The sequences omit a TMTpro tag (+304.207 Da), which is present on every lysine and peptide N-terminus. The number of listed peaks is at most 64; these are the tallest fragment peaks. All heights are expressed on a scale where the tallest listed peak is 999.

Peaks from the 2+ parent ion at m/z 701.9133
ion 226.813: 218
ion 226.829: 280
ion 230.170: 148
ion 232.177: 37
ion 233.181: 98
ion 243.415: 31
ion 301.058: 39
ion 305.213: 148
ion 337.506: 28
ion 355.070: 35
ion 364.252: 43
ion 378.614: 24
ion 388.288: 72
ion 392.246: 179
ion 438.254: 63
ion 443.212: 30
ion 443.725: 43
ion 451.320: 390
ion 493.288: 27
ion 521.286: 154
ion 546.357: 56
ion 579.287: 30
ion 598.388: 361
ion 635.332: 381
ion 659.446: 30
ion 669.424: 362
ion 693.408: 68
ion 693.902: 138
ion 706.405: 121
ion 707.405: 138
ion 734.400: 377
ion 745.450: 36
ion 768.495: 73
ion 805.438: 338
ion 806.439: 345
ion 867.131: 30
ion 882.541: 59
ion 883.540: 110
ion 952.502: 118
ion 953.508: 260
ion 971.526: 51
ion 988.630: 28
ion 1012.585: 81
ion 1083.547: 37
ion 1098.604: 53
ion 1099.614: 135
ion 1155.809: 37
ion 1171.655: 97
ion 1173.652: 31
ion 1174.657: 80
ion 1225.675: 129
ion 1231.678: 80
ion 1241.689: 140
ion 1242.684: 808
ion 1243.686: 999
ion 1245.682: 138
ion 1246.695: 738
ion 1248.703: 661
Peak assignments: 451.320 y1; 635.332 b3; 734.400 b4; 669.424 y3; 598.388 y2; 806.439 b5+i; 805.438 b5; 392.246 b1; 521.286 b2; 305.213 tag ion; 706.405 a4; 952.502 b6; 768.495 y4; 882.541 y5; 364.252 a1
Proposed peptides:
1. SENVAFK: confident
Modified residues: only the fixed ones | Matched intensity: 35% | Precursor neutral mass: 1401.812 Da

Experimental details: Sample source (organism): Bdellovibrio bacteriovorus HD100. Proteolysis was carried out with trypsin. The experiment used Orbitrap Fusion Lumos as its mass spectrometer.